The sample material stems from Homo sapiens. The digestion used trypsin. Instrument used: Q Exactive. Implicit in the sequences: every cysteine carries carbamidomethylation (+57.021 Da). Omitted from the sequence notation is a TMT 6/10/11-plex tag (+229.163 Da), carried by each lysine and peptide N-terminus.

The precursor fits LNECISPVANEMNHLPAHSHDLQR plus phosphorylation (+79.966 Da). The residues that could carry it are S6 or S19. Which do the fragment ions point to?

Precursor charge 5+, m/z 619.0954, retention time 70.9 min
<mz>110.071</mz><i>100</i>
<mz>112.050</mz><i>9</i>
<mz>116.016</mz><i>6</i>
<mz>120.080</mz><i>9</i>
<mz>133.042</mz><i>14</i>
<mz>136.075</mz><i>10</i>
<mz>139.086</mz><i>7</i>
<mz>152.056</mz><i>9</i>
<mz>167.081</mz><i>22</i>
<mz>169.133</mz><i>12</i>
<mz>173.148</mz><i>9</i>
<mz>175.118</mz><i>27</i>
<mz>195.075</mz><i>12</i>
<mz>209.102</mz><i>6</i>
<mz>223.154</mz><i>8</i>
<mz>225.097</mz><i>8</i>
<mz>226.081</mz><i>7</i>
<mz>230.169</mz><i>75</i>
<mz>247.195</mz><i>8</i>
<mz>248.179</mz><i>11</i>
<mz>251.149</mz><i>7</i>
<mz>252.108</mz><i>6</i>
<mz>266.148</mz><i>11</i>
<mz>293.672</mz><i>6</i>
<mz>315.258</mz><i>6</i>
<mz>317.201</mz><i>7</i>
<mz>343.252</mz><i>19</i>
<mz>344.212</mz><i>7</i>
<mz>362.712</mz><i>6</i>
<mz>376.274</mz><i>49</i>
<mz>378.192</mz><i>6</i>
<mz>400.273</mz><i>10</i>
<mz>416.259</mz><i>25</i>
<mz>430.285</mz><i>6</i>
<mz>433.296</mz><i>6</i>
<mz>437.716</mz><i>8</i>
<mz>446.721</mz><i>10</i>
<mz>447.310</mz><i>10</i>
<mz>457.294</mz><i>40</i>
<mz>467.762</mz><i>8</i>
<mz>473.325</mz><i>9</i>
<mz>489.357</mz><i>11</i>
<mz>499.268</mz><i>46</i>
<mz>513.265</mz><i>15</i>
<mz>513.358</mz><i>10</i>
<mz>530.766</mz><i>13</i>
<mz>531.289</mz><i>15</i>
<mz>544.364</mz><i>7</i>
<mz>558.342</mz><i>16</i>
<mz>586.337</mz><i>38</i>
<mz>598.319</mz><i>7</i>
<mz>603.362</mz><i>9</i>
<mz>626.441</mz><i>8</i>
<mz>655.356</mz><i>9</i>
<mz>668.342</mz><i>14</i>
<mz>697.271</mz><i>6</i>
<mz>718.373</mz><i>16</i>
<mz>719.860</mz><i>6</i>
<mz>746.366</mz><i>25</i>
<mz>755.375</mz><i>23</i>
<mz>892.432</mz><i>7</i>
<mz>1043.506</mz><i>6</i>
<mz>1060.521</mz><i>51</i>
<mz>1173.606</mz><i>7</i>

Looking at y7²⁺ at 446.721, y9²⁺ at 530.766 and y6 at 755.375, the match is with S6, not with S19. The position is S6, as in LNECIS[Phospho]PVANEMNHLPAHSHDLQR.

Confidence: 0.99
Ion assignments:
imm. H 110.071
imm. C(cam) 133.042
y1 175.118
internal AH 209.102
internal HL-CO 223.154
internal HS 225.097
intact tag 230.169
internal HL 251.149
internal NH 252.108
y4²⁺ 266.148
a1 315.258
b1 343.252
y6²⁺ 378.192
y3 416.259
y7-H2O²⁺ 437.716
y7²⁺ 446.721
b2 457.294
y9²⁺ 530.766
y4 531.289
a3 558.342
b3 586.337
y5 668.342
a4 718.373
b4 746.366
y6 755.375
y7 892.432
y9-NH3 1043.506
y9 1060.521
y10 1173.606